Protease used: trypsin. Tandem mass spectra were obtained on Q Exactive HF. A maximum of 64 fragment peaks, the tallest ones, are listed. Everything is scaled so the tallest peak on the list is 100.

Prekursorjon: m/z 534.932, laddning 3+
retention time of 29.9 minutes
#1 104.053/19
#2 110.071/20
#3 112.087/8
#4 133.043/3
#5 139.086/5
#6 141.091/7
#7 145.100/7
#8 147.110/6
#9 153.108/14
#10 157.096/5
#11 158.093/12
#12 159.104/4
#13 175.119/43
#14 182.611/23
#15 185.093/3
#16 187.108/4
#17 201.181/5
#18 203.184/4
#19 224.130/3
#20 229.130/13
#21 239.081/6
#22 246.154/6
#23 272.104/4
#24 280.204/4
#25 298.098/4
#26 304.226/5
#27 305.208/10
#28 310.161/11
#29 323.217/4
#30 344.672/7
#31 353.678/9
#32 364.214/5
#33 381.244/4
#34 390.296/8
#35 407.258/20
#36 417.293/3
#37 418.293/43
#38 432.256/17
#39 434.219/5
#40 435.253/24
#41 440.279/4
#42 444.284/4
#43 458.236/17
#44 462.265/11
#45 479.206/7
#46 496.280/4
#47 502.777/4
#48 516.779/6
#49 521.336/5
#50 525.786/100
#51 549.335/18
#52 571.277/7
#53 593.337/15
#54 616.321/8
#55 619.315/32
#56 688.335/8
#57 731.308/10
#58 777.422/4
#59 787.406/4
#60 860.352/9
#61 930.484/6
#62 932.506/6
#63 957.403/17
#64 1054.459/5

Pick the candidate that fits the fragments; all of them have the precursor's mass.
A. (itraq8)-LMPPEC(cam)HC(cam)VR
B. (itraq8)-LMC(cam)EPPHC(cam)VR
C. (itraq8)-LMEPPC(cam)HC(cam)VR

The answer is (itraq8)-LMPPEC(cam)HC(cam)VR, option A. Matched b and y fragment ions: 10 for A, 6 for B and 7 for C.

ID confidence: 99%
Peak assignments: 104.05 immonium M, 110.07 immonium H, 112.09 immonium R-17, 133.04 immonium C(cam), 158.09 y1-17, 175.12 y1, 418.29 b1, 434.22 y3, 479.21 y7^2+, 521.34 a2, 549.34 b2, 571.28 y4, 731.31 y5, 860.35 y6, 957.40 y7, 1054.46 y8